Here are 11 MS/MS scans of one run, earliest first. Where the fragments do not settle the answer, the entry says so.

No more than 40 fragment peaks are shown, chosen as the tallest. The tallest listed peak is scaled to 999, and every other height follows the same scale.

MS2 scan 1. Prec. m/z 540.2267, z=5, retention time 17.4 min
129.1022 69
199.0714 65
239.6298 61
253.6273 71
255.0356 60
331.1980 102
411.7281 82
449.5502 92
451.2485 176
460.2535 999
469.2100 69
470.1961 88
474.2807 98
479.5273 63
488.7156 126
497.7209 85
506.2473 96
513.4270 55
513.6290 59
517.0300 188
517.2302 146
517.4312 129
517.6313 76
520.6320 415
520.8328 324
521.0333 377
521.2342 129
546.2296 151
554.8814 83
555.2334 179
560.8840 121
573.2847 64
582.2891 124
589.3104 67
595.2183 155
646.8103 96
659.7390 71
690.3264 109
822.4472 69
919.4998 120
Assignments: none
Matches: none found

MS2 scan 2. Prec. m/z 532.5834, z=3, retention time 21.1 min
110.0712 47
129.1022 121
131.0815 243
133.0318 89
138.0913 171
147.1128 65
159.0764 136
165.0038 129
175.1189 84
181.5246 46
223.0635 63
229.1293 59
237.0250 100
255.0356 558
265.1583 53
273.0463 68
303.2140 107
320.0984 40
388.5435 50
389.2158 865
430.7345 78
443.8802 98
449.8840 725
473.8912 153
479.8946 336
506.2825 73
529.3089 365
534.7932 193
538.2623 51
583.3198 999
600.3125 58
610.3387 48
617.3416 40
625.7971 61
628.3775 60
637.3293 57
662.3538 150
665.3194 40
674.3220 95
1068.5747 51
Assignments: y(1) at 175.1189; y(10)++ at 538.2623; b(9) at 674.3220
Matches:
#1 GGPGGPPGPLMEQMGGR at M+1 - speculative

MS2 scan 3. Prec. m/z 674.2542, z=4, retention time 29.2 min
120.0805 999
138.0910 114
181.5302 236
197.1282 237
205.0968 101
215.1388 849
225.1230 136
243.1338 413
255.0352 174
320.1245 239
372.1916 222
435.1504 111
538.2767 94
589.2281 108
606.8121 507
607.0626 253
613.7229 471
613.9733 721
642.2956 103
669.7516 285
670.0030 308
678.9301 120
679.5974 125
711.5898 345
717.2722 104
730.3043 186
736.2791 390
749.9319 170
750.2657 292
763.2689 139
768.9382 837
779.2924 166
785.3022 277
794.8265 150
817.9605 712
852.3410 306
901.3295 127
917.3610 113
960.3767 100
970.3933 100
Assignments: y(5) at 642.2956; y(14)++ at 779.2924; y(16)++ at 901.3295; y(19)+++ at 711.5898; y(20)+++ at 749.9319; y(21)+++ at 768.9382; y(22)+++ at 817.9605; y(22)++++ at 613.7229; b(2) at 243.1338; y(9)-H3PO4 at 970.3933; y(14)-H3PO4++ at 730.3043; y(15)-H3PO4++ at 794.8265; y(16)-H3PO4++ at 852.3410; y(18)-H3PO4++ at 960.3767; b(2)-H2O at 225.1230; b(3)-H2O at 372.1916; b(14)-H2O++ at 736.2791; a(2) at 215.1388; prec-H2O++++ at 669.7516; prec-NH3++++ at 670.0030; internal FG at 205.0968; internal FGD at 320.1245; internal FGDD at 435.1504; immonium F at 120.0805; y(22)++++ 13C at 613.9733; y(20)+++ 13C at 750.2657
Matches:
#1 ELFGDDSEDEGASHHS[+79.9663]GSDNHSER - speculative
#2 ELFGDDSEDEGASHHSGS[+79.9663]DNHSER - speculative
#3 ELFGDDSEDEGAS[+79.9663]HHSGSDNHSER - speculative
#4 ELFGDDSEDEGASHHSGSDNHS[+79.9663]ER - speculative
These differ only in where the modification sits.
Organism: Homo sapiens

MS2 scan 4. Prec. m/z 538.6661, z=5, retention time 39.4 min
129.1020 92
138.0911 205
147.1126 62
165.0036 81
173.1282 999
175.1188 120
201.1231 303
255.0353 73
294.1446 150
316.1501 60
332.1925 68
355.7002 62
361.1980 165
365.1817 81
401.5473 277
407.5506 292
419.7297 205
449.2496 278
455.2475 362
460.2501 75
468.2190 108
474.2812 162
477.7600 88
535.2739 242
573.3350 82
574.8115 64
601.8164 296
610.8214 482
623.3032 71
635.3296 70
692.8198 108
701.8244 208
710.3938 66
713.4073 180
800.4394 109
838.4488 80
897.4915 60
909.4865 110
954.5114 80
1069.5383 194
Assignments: none
Matches: unassigned

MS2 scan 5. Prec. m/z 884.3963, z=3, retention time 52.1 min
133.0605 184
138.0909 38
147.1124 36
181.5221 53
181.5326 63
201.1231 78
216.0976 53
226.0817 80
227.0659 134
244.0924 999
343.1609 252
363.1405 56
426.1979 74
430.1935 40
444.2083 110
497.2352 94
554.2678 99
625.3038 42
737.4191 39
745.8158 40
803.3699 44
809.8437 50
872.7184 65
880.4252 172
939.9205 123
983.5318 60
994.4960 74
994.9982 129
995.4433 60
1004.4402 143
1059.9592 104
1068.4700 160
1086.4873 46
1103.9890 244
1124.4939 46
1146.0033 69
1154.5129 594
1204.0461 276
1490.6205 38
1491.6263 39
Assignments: y(1) at 147.1124; y(18)++ at 1154.5129; y(19)++ at 1204.0461; b(3) at 244.0924; b(4) at 343.1609; b(10) at 1124.4939; y(18)-NH3++ at 1146.0033; b(3)-H2O at 226.0817; a(3) at 216.0976
Matches:
#1 GADVHLEC[+57.0215]ELQGTPPFHVS[+79.9663]WYK at M+1 - speculative
#2 GADVHLEC[+57.0215]ELQGT[+79.9663]PPFHVSWYK at M+1 - speculative
#3 GADVHLEC[+57.0215]ELQGTPPFHVSWY[+79.9663]K at M+1 - speculative
These differ only in where the modification sits.

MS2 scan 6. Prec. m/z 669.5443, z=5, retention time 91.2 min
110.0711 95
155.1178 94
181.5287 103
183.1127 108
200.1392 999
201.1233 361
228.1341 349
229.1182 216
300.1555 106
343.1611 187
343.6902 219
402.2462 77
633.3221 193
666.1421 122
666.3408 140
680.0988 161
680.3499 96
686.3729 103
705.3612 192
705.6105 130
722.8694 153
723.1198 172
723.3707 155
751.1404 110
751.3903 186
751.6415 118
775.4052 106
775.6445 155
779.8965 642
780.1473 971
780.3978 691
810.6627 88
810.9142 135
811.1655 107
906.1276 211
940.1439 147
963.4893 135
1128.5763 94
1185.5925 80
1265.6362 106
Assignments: y(3) at 402.2462; y(5) at 686.3729; y(5)++ at 343.6902; y(9) at 1128.5763; y(10) at 1265.6362; y(10)++ at 633.3221; y(22)+++ at 906.1276; y(24)+++ at 963.4893; b(2) at 228.1341; b(3) at 343.1611; a(2) at 200.1392; prec-NH3^5 at 666.1421; internal DLA at 300.1555; immonium H at 110.0711; prec-NH3^5 13C at 666.3408
Matches:
#1 NIDLATPLHHTW[+3.9949]TYQALVHDVLDFHLNR - speculative

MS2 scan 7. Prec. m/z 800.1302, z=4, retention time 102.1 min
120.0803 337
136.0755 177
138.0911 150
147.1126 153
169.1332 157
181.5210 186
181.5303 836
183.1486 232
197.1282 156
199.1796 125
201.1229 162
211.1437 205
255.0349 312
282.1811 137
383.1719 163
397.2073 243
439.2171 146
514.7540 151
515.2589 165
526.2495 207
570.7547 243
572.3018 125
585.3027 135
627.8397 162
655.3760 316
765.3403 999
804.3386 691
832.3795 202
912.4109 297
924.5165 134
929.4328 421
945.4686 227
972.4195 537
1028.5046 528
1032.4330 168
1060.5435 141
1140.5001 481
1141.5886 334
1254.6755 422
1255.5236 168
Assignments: y(1) at 147.1126; y(3) at 439.2171; y(6) at 765.3403; y(6)++ at 383.1719; y(7) at 912.4109; y(9) at 1140.5001; y(9)++ at 570.7547; y(10) at 1255.5236; y(16)++ at 972.4195; b(2) at 197.1282; b(6) at 585.3027; b(10) at 929.4328; b(11) at 1028.5046; b(12) at 1141.5886; b(13) at 1254.6755; a(2) at 169.1332; internal IP-CO at 183.1486; internal IP at 211.1437; internal PLA at 282.1811; internal PLAD at 397.2073; internal PLADE at 526.2495; immonium F at 120.0803; immonium Y at 136.0755
Matches:
#1 PVPSGFSAGEVLIPLADEYDPMFPNDYEK - good
Chemical formula: C147H213N31O47S
Theoretical neutral mass: 3196.4951 Da
Matched intensity: 62%
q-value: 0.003
Organism: Homo sapiens

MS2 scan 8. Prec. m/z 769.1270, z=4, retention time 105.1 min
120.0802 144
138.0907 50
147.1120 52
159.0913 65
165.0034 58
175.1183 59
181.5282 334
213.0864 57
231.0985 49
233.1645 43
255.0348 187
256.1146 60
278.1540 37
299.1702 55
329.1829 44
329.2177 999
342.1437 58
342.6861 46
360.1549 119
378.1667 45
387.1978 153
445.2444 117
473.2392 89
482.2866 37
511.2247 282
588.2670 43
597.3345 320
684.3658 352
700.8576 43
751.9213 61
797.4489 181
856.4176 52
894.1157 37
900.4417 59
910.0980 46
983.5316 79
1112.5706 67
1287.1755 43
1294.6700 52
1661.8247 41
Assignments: y(1) at 175.1183; y(3) at 387.1978; y(5) at 597.3345; y(5)++ at 299.1702; y(6) at 684.3658; y(6)++ at 342.6861; y(7) at 797.4489; y(8) at 983.5316; y(9) at 1112.5706; a(3) at 329.1829; internal ETF-H2O at 360.1549; internal ETF at 378.1667; immonium F at 120.0802; immonium W at 159.0913
Matches:
#1 QDLKETFIDS[+79.9663]GVM[+15.9949]SAIKEWLSPLPDR at M+2 - speculative
#2 QDLKETFIDSGVM[+15.9949]S[+79.9663]AIKEWLSPLPDR at M+2 - speculative
#3 QDLKET[+79.9663]FIDSGVM[+15.9949]SAIKEWLSPLPDR at M+2 - speculative
These differ only in where the modification sits.
Organism: Homo sapiens

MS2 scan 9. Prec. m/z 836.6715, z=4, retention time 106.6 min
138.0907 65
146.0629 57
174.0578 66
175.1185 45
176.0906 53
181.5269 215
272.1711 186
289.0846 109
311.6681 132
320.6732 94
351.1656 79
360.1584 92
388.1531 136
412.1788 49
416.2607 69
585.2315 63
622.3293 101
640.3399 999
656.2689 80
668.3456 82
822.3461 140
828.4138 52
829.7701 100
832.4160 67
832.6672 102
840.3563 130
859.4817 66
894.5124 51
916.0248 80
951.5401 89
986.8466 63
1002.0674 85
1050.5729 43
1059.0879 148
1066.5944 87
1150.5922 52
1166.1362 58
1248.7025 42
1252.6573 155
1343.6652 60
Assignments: y(1) at 175.1185; y(4) at 416.2607; y(6) at 668.3456; y(8) at 894.5124; y(10) at 1066.5944; y(17)-NH3++ at 916.0248
Matches:
#1 AEEGIAAGGVMDVNT[+79.9663]ALQEVLKTALIHDGLAR at M+1 - tentative
#2 AEEGIAAGGVMDVN[+0.9840]T[+79.9663]ALQEVLKTALIHDGLAR - speculative
The 1 Da shift has two readings: isotope or deamidation.

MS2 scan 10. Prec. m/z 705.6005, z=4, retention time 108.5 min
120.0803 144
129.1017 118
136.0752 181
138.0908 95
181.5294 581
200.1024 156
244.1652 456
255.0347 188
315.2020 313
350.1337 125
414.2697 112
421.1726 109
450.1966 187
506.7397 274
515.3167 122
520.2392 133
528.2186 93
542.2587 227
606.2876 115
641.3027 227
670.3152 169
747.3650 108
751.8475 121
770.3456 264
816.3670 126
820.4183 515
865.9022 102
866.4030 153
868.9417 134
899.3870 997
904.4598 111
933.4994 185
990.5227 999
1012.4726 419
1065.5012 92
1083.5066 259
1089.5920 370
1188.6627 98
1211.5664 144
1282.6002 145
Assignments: y(2) at 244.1652; y(3) at 315.2020; y(4) at 414.2697; y(5) at 515.3167; y(7) at 820.4183; y(8) at 933.4994; y(9) at 990.5227; y(10) at 1089.5920; y(11) at 1188.6627; y(16)++ at 868.9417; y(17)++ at 904.4598; b(5) at 528.2186; b(6) at 641.3027; b(7) at 770.3456; b(8) at 899.3870; b(8)++ at 450.1966; b(9) at 1012.4726; b(9)++ at 506.7397; b(10) at 1083.5066; b(10)++ at 542.2587; b(11) at 1211.5664; b(11)++ at 606.2876; b(12) at 1282.6002; b(13)++ at 670.3152; b(14)++ at 751.8475; b(15)++ at 816.3670; b(16)++ at 865.9022; y(1)-H2O at 129.1017; b(10)-H2O at 1065.5012; internal AQ at 200.1024; internal GYE at 350.1337; internal AGYE at 421.1726; internal LDW[+3.9949]T at 520.2392; immonium F at 120.0803; immonium Y at 136.0752; b(16)++ 13C at 866.4030
Matches:
#1 DGHFALEELAQAGYEVVGLDW[+3.9949]TVAPK - good
Chemical formula: C128H191N31O41
Theoretical neutral mass: 2818.3814 Da
Matched intensity: 90%
Organism: Homo sapiens

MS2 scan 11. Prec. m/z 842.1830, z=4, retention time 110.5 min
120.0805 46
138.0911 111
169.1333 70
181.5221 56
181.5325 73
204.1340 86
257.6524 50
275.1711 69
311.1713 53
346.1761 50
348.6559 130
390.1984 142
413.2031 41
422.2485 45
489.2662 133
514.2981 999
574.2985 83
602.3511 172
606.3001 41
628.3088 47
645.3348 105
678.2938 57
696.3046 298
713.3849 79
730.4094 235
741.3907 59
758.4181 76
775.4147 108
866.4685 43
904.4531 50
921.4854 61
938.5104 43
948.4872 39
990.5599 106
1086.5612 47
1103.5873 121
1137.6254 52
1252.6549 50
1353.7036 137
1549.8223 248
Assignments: y(2) at 204.1340; y(3) at 275.1711; y(3)++ at 138.0911; y(4) at 390.1984; y(5) at 489.2662; y(6) at 602.3511; y(7) at 730.4094; y(8)++ at 422.2485; y(9) at 990.5599; y(10) at 1137.6254; y(11) at 1252.6549; y(12) at 1353.7036; y(14) at 1549.8223; y(14)++ at 775.4147; b(15)+++ at 606.3001; y(7)-NH3 at 713.3849; internal PVTD at 413.2031; immonium F at 120.0805
Matches:
#1 S[+79.9663]IMAERLANQFAIYKPVTDFFLQLVDAGK - good
Chemical formula: C152H238N37O45PS
Theoretical neutral mass: 3364.6931 Da
Matched intensity: 42%
Organism: Homo sapiens

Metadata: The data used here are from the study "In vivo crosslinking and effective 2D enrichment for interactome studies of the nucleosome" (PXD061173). Sample from Homo sapiens. The study improves an in vivo crosslinking mass spectrometry workflow using the azide-tagged crosslinker DSBSO, combining affinity enrichment on DBCO magnetic beads with size exclusion chromatography to map protein-protein interactions. Whole K562 cells or their nuclear extracts were crosslinked in replicates, and several SEC fractions per sample were analysed by LC-MS. Sample details: strain: K562; material: whole cells; treatment: in vivo crosslinking with DSBSO; dose: 2 mM DSBSO; extract: DBCO bead affinity enrichment of crosslinked peptides, size exclusion fractionation; fraction: SEC fraction 9. Proteins were cut into peptides with trypsin. Acquisition details: instrument Orbitrap Eclipse, fragmentation HCD.